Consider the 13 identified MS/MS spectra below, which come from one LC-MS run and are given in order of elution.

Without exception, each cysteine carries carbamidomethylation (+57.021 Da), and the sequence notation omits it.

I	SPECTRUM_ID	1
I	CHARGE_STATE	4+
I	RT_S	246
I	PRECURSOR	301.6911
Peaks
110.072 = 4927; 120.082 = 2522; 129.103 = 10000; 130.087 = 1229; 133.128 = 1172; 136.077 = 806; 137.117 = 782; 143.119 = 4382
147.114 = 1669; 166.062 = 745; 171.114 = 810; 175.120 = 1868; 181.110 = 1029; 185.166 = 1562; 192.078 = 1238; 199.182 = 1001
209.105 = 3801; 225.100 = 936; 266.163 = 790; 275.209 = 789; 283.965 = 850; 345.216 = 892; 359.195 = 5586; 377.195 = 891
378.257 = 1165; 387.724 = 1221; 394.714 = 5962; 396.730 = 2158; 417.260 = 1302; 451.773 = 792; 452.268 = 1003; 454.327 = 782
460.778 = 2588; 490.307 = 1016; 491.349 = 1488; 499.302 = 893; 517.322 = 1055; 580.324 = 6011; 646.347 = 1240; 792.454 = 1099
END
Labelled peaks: immonium H 110.072, y_1-H2O 129.103, y_1-NH3 130.087, a_2 143.119, y_1 147.114, b_2 171.114, y_2 275.209, y_9+++ 345.216, y_7-H2O++ 387.724, y_7++ 396.730, y_8-H2O++ 451.773, y_8-NH3++ 452.268, y_8++ 460.778, y_4 499.302, y_9++ 517.322, y_7 792.454
Proposed sequence: AVLKGVHSHKK [confident]
Modifications: none | Precursor error: +8.7 ppm | Taxon: Homo sapiens | Stretches of unproven order: A1-V2, G5-H7, S8-H9

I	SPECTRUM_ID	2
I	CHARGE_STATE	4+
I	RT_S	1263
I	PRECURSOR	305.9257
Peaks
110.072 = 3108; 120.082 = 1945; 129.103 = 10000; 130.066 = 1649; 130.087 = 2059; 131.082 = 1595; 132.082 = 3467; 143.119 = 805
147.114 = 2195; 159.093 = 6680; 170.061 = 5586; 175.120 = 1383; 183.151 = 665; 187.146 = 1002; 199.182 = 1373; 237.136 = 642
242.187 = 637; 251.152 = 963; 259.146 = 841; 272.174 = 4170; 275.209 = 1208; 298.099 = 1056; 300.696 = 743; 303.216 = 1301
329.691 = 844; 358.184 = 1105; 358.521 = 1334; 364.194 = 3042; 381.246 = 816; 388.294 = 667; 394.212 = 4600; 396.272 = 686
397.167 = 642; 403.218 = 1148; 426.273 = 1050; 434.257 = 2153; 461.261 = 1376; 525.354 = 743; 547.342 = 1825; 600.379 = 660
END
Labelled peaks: immonium H 110.072, y_1-H2O 129.103, y_1-NH3 130.087, y_1 147.114, immonium W 159.093, y_2 275.209, y_6++ 381.246, y_3 388.294, int CHV 397.167, y_7++ 461.261, y_4 525.354
Proposed sequence: LWCHVHLKK [confident]
Modifications: only the fixed ones | Precursor error: +7.3 ppm | Taxon: Homo sapiens | Stretches of unproven order: L1-W2, H4-V5

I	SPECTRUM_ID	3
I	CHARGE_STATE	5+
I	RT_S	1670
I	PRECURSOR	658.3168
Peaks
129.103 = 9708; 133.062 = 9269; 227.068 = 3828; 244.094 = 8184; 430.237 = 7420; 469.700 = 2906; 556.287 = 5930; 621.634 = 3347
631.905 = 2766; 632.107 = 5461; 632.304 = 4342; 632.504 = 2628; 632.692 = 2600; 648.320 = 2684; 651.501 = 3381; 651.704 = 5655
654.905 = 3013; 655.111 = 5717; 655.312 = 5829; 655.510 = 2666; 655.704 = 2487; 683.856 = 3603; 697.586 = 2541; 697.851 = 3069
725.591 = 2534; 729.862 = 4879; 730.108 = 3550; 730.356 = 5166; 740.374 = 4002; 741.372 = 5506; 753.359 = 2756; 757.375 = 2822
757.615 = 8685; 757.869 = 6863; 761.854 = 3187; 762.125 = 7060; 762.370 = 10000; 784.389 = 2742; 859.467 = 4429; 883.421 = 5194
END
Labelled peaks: y_1-H2O 129.103, b_2-NH3 227.068, b_2 244.094, y_7++ 430.237, b_8++ 469.700, y_14+++ 556.287, y_16+++ 648.320, precursor-NH3^5 654.905, precursor-NH3^5 isotope 655.111, precursor-NH3^5 2nd isotope 655.312, precursor-NH3^5 3rd isotope 655.510, y_11++ 683.856, y_18+++ 740.374, y_12++ 741.372, y_7 859.467
Proposed sequence: DQEEGKNHMYLFEGKDYSKEPSKEDRK [fairly confident]
Modifications: none | Precursor error: +8.4 ppm | Taxon: Homo sapiens | Stretches of unproven order: D1-Q2, E3-H8, Y10-L11, F12-E13, G14-K15, Y17-E20, P21-K27

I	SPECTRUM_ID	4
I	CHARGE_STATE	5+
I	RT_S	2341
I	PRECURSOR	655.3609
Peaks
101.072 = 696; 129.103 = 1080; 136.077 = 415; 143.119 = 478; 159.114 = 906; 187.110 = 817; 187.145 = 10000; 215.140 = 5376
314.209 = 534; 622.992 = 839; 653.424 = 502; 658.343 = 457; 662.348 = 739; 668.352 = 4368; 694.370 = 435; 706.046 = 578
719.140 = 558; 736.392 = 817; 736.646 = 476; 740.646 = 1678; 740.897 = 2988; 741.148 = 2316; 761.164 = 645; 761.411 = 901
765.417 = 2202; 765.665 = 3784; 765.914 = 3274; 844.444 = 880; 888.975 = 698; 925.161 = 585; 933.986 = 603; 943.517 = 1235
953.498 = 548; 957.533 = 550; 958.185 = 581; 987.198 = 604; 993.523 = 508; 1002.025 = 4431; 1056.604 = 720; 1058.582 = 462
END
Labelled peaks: immonium Q 101.072, y_1-H2O 129.103, int VS-CO 159.114, int VS 187.110, a_2 187.145, b_2 215.140, b_3 314.209, y_16+++ 668.352, y_17+++ 706.046, y_14++ 888.975, y_23+++ 925.161, y_15++ 953.498, y_24+++ 958.185, y_25+++ 987.198, y_16++ 1002.025
Proposed sequence: TLVSVTKEGLELPEDEEEKKKQEEKKTK [fairly confident]
Modifications: none | Precursor error: +8.6 ppm | Taxon: Homo sapiens | Stretches of unproven order: T1-L2, T6-E11, D15-K28

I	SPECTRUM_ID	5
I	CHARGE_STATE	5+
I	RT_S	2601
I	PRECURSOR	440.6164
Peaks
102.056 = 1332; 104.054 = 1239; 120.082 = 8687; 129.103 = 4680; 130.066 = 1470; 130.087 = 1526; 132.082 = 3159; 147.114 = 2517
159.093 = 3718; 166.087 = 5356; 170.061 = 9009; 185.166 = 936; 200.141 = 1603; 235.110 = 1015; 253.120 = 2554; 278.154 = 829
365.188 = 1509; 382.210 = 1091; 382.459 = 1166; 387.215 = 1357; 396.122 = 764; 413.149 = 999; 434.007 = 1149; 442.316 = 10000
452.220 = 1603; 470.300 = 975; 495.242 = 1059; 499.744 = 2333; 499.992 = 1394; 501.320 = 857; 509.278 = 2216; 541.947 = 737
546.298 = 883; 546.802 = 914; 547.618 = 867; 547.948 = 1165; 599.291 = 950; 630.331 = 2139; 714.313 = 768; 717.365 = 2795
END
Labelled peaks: immonium E 102.056, immonium M 104.054, immonium F 120.082, y_1-H2O 129.103, y_1-NH3 130.087, y_1 147.114, immonium W 159.093, y_2 278.154, y_3 365.188, b_3-NH3 413.149, y_4 452.220, y_13+++ 509.278, y_14+++ 547.618, y_14+++ isotope 547.948, y_5 599.291, y_6 714.313
Proposed sequence: WQDEDGKKQLEKDFSSMK [fairly confident]
Modifications: none | Precursor error: +6.5 ppm | Taxon: Homo sapiens | Stretches of unproven order: W1-E4, G6-K12

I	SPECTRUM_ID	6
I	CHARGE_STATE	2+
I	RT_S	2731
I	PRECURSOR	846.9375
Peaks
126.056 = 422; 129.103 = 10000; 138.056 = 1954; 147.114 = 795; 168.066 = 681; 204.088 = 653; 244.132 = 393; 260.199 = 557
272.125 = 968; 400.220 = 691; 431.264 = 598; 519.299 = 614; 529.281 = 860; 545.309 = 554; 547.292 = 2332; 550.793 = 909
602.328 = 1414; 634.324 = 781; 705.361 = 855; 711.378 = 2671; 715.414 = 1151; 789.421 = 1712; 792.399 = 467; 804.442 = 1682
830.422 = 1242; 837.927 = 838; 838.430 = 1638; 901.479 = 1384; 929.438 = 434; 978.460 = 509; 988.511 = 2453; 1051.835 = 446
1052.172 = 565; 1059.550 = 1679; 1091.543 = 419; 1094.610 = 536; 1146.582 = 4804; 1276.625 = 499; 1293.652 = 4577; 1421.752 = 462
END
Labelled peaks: y_1-H2O 129.103, y_1 147.114, a_3 244.132, y_2 260.199, b_3 272.125, b_4 400.220, y_4 431.264, a_5 519.299, b_5-H2O 529.281, y_5 545.309, b_5 547.292, y_6 602.328, b_6 634.324, b_7 705.361, y_14++ 711.378, y_7 715.414, y_16++ 789.421, b_8 792.399, precursor-H2O++ 837.927, precursor-NH3++ 838.430, y_9 901.479, b_10 978.460, y_10 988.511, y_11 1059.550, b_11 1091.543, y_12 1146.582, y_13-NH3 1276.625, y_13 1293.652, y_14 1421.752
Proposed sequence: DGVKFSASGELGNGNIK [confident]
Modifications: none | Precursor error: +7.4 ppm | Taxon: Homo sapiens | Stretches of unproven order: G2-V3, G9-E10, G14-N15

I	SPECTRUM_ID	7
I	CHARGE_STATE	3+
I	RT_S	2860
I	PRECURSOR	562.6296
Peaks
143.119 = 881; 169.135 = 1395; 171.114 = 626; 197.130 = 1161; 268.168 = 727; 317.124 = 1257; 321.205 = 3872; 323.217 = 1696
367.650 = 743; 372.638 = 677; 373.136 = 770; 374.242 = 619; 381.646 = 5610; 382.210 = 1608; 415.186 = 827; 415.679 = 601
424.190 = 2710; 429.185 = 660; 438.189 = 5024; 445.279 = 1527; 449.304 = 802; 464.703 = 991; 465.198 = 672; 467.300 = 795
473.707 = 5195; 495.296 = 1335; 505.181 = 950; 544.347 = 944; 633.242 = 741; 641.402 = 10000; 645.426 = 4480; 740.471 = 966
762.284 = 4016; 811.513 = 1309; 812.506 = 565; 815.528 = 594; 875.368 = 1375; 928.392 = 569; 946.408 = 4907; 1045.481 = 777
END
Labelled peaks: int AV-CO 143.119, int VP-CO 169.135, int AV 171.114, int VP 197.130, int AVP 268.168, b_5++ 317.124, y_6++ 321.205, b_6-H2O++ 372.638, b_6-NH3++ 373.136, y_3 374.242, b_6++ 381.646, int PVAN 382.210, b_7-H2O++ 429.185, b_7++ 438.189, y_4 445.279, b_8-H2O++ 464.703, b_8-NH3++ 465.198, b_8++ 473.707, int PVANL 495.296, b_4 505.181, y_5 544.347, b_5 633.242, y_6 641.402, y_7 740.471, b_6 762.284, y_8 811.513, b_7 875.368, b_8-H2O 928.392, b_8 946.408, b_9 1045.481
Proposed sequence: N[+0.9840]HDHQEIAVPVANLK [fairly confident] / NHDHQ[+0.9840]EIAVPVANLK [doubtful]
Modifications: deamidation on N1 | Precursor error: +8.1 ppm | Taxon: Homo sapiens | Stretches of unproven order: N1-H4, N13-K15

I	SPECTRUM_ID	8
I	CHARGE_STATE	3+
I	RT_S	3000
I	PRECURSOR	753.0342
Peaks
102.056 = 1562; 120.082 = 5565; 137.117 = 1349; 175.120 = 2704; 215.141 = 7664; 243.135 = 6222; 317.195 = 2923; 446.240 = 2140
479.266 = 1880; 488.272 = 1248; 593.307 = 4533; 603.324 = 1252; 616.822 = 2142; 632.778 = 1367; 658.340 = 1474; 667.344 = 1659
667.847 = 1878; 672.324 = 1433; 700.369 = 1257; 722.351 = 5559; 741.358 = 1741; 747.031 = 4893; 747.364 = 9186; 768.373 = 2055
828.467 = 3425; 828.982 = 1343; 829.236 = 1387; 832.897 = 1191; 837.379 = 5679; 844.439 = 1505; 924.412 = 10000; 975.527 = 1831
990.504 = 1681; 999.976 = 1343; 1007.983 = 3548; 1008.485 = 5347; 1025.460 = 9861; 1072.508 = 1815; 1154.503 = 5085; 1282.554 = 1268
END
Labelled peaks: immonium E 102.056, immonium F 120.082, y_1 175.120, a_2 215.141, b_2 243.135, y_3 317.195, y_4 446.240, b_8-H2O++ 479.266, b_8++ 488.272, y_5 593.307, b_10++ 616.822, y_11-H2O++ 632.778, b_11-H2O++ 658.340, b_11++ 667.344, b_11++ isotope 667.847, y_17+++ 672.324, b_6 700.369, y_6 722.351, precursor-H2O+++ 747.031, precursor-NH3+++ 747.364, b_13++ 768.373, b_7 828.467, b_14++ 832.897, y_7 837.379, y_8 924.412, b_8 975.527, y_17++ 1007.983, y_17++ isotope 1008.485, y_9 1025.460, y_18++ 1072.508, y_10 1154.503, y_11 1282.554
Proposed sequence: LESVRDKFQETSDEFEAAR [confident]
Modifications: none | Precursor error: +6.6 ppm | Taxon: Homo sapiens | Stretches of unproven order: S3-D6

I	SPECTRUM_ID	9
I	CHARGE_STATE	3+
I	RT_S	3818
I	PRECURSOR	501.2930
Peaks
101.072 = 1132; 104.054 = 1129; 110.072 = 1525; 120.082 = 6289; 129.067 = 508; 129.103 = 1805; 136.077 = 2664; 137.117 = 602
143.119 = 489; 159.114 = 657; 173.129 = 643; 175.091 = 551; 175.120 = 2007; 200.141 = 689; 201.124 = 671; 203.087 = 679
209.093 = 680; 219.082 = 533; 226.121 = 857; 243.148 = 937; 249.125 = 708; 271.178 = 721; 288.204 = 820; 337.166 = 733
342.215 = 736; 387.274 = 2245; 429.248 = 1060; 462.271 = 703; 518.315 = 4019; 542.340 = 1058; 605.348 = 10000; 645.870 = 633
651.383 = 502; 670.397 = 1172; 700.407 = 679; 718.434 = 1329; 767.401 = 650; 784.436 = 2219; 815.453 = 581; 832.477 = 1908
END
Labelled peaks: immonium Q 101.072, immonium M 104.054, int SL-CO 173.129, y_1 175.120, int SL 201.124, int SM 219.082, b_2-NH3 226.121, b_2 243.148, y_2-NH3 271.178, y_2 288.204, b_3 342.215, y_3 387.274, b_4 429.248, y_4 518.315, y_5 605.348, b_6 670.397, y_6 718.434, b_7 784.436, y_7-NH3 815.453, y_7 832.477
Proposed sequence: NKVSLQNLSMVLR [confident]
Modifications: none | Precursor error: +8.3 ppm | Taxon: Homo sapiens | Stretches of unproven order: N1-K2, L5-Q6

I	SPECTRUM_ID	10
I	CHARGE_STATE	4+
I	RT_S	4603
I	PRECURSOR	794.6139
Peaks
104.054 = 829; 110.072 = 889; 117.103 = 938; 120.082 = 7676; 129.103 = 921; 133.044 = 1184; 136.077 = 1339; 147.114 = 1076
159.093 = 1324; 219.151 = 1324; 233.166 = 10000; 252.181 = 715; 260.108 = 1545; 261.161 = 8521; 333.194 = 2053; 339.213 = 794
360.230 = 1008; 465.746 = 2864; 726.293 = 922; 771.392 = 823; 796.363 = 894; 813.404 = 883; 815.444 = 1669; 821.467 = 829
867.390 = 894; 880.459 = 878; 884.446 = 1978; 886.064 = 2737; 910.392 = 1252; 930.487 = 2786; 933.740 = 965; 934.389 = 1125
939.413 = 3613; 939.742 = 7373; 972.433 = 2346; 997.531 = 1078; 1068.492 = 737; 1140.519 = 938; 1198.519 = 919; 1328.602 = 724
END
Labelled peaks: immonium M 104.054, immonium H 110.072, immonium F 120.082, y_1-H2O 129.103, immonium C(cam) 133.044, immonium Y 136.077, y_1 147.114, immonium W 159.093, a_2 233.166, int VC 260.108, b_2 261.161, y_2 333.194, b_3 360.230, y_7++ 465.746, b_23+++ 867.390, y_23+++ 886.064, y_7 930.487, y_24+++ 939.413, y_24+++ isotope 939.742, y_25+++ 972.433, y_17++ 1068.492, y_19++ 1140.519, y_23++ 1328.602
Proposed sequence: LFVCGGFDGSHAISCVEMYDPTRNEWK [fairly confident]
Modifications: only the fixed ones | Precursor error: +8.4 ppm | Taxon: Homo sapiens | Stretches of unproven order: L1-F2, G5-D8, G9-S10, H11-D20, P21-R23, N24-E25

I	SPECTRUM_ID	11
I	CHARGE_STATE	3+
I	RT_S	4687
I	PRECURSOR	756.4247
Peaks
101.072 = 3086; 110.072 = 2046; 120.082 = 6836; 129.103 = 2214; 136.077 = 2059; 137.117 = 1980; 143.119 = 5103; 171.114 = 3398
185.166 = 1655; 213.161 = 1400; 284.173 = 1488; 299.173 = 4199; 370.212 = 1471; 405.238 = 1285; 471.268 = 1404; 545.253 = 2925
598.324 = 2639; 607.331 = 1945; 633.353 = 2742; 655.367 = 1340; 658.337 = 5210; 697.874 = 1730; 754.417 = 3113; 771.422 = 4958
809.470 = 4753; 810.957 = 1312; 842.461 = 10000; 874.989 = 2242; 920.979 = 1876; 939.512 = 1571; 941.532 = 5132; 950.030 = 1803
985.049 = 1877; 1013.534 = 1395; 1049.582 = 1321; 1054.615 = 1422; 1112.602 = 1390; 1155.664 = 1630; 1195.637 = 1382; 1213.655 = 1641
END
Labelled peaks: immonium Q 101.072, immonium H 110.072, y_1-H2O 129.103, a_2 143.119, b_2 171.114, int LV-CO 185.166, int LV 213.161, y_2 284.173, b_3 299.173, b_4 370.212, y_8++ 471.268, y_4 545.253, b_12-H2O++ 598.324, b_12++ 607.331, y_5 658.337, y_6 771.422, y_7 842.461, y_8 941.532, y_18++ 985.049, b_10 1013.534, y_9 1054.615, b_11 1112.602, y_10 1155.664, b_12-H2O 1195.637, b_12 1213.655
Proposed sequence: AVQASIEKEGVTLVAILCTHK [confident]
Modifications: only the fixed ones | Precursor error: +7.4 ppm | Taxon: Homo sapiens | Stretches of unproven order: A1-V2, S5-G10, C18-T19, H20-K21

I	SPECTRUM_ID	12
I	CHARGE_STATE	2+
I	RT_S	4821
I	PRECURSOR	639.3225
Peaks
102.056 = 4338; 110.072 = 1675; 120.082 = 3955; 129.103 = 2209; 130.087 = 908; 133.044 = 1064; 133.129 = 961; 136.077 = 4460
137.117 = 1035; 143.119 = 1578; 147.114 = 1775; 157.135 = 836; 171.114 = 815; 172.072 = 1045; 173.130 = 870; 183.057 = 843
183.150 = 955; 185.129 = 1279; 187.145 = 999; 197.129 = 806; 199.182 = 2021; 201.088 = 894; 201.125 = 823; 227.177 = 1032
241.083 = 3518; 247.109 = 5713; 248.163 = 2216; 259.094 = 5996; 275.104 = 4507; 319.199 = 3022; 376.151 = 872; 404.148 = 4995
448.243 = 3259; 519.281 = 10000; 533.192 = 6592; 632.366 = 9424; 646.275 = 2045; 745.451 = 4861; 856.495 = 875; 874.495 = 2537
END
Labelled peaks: immonium E 102.056, y_1-H2O 129.103, y_1-NH3 130.087, immonium Y 136.077, y_1 147.114, int LA-CO 157.135, int LA 185.129, int LL-CO 199.182, int AE 201.088, int LL 227.177, int EE-H2O 241.083, a_2 247.109, y_2 248.163, int EE 259.094, b_2 275.104, y_3 319.199, a_3 376.151, b_3 404.148, y_4 448.243, y_5 519.281, b_4 533.192, y_6 632.366, b_5 646.275, y_7 745.451, y_8 874.495
Proposed sequence: [-17.0265]-QYEELLAEATK [confident]
Modifications: cyclisation to pyroglutamate on the N-terminus | Precursor error: +9.2 ppm | Taxon: Homo sapiens | Stretches of unproven order: Q1-Y2

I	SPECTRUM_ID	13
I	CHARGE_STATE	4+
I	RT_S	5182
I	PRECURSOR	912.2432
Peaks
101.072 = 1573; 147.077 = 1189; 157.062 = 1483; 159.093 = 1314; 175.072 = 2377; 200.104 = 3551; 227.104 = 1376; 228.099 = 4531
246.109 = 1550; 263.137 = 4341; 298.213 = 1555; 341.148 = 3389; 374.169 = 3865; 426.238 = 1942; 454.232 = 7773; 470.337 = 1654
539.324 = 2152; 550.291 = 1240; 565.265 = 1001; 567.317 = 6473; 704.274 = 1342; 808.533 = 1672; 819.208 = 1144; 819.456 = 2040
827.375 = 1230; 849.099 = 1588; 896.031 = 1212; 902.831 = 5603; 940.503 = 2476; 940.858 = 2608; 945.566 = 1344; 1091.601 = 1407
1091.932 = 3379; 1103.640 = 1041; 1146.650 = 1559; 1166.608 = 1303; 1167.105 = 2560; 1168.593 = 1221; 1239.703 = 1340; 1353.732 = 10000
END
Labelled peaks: immonium Q 101.072, a_2 147.077, b_2-H2O 157.062, immonium W 159.093, b_2 175.072, int AQ 200.104, int PE 227.104, b_3-H2O 228.099, b_3 246.109, int PEN 341.148, b_4 374.169, int PENL 454.232, y_4 470.337, int PENLI 567.317, int PMWSSD 704.274, y_7 808.533, y_16++ 896.031, y_24+++ 902.831, y_17++ 945.566, y_29+++ 1091.601, y_29+++ isotope 1091.932, y_21++ 1146.650, b_11 1168.593, y_22++ 1239.703, y_24++ 1353.732
Proposed sequence: SSAQPENLIPMWSSDIVTGEKNEPVKPLQPLIK [fairly confident]
Modifications: none | Precursor error: +8.6 ppm | Taxon: Homo sapiens | Stretches of unproven order: P5-I9, P10-M11, S13-I16, T18-K26, P27-Q29, P30-K33

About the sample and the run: Species: Homo sapiens. Conditions of this sample: extract: whole proteome; method: triplex SILAC (light/medium/heavy), basic reversed-phase fractionation, Q Exactive; silac mix: light DMSO, medium lenalidomide 1 uM, heavy lenalidomide 10 uM; fraction: 21. For digestion, trypsin was used. Fragmentation by HCD.